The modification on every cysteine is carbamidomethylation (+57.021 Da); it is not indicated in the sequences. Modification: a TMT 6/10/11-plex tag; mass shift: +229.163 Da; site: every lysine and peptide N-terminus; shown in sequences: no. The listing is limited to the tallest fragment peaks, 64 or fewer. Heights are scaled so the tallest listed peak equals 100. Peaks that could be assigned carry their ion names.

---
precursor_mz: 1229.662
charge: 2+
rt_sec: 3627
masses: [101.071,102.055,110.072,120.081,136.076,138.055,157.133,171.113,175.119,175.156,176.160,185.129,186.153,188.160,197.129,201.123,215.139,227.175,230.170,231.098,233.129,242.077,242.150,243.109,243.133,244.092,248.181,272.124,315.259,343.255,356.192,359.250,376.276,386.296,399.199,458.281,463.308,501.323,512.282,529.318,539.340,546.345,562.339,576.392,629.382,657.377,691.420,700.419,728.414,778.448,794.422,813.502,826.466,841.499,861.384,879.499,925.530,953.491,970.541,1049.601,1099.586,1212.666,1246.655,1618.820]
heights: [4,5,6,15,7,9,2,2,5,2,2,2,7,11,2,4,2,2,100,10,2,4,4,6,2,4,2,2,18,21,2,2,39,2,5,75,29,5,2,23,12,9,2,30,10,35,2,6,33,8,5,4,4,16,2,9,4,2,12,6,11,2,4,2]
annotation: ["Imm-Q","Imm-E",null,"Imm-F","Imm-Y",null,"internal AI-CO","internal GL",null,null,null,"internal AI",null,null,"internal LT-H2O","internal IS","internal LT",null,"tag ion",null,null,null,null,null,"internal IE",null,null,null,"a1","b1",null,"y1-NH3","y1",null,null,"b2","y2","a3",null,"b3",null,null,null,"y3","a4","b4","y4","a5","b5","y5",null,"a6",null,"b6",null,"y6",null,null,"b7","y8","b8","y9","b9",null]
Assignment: IDAQAIEEFYGLTSDISK - confident
Mods: only the fixed ones; Molecular formula: C105[13C]8H178N22[15N]2O36; Theoretical neutral mass: 2457.3045 Da; Matched intensity: 80%; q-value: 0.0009

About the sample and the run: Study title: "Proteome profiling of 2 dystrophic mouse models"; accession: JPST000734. The sample was taken from Mus musculus. The sample: strain: C57BL/6 background; material: tibialis anterior muscle; health: mixed: healthy and Duchenne muscular dystrophy models; multiplexed genotypes: wild type, mdx, mdx52 (3 mice each); fraction: IEF fraction 08. The peptides result from digestion with trypsin. Spectra were recorded on Q Exactive using HCD fragmentation.